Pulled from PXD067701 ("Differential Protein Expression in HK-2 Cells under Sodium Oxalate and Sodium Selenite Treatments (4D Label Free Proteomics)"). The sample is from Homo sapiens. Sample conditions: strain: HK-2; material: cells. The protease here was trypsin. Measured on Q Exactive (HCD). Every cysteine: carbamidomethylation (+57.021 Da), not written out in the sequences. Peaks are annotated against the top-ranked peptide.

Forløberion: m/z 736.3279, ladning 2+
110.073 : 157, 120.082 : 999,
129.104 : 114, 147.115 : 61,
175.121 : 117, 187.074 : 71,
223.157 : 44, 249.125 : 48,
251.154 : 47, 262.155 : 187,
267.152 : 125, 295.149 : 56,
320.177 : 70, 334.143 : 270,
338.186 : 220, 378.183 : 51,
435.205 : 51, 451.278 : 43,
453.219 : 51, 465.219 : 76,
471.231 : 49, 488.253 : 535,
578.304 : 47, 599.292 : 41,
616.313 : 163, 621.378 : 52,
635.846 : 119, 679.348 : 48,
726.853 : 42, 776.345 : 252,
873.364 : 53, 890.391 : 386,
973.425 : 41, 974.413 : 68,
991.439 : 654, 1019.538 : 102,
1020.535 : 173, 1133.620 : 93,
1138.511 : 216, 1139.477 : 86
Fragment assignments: 120.08 F immonium; 175.12 y1; 187.07 b2; 249.13 internal FT; 262.16 y2; 267.15 internal FF-CO; 295.15 internal FF; 334.14 b3; 488.25 y4; 616.31 y5; 776.35 y6; 873.36 y7-NH3; 890.39 y7; 973.43 y8-H2O; 974.41 y8-NH3; 991.44 y8; 1138.51 y9
Proposed sequence: ADFFTNCQPESR, 99%
Elemental formula: C62H90N18O22S | Calculated monoisotopic mass: 1470.6198 Da | Error: +14.6 ppm | Explained intensity: 70% | Cleavages seen: 9 of 11 | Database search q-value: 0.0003 | Protein: GDNF family receptor alpha-1 (GFRA1, P56159) | Neutral mass: 1470.641 Da | Peptide ends: one end was not made by the enzyme